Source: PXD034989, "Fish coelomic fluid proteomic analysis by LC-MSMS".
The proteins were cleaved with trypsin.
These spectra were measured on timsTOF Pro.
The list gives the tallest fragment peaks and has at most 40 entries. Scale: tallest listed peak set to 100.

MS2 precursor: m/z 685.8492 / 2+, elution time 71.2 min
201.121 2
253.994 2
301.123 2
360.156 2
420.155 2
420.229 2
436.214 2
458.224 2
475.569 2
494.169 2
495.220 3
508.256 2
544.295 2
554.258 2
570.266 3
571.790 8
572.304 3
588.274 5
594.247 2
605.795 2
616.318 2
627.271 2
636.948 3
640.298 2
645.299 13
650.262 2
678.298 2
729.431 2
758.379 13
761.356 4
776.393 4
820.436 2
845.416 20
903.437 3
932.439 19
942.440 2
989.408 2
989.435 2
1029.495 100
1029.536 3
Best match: DLLPSSIGSYYR, tentative, 50% or DLLPSSLGSYYR, tentative, 50%
Measured neutral mass: 1369.684 Da
Peak annotations for the leading candidate: a2 at 201.121 | y4-H2O at 570.266 | y10++ at 571.790 | y4 at 588.274 | y5 at 645.299 | y6 at 758.379 | y7 at 845.416 | y8 at 932.439 | y9 at 1029.495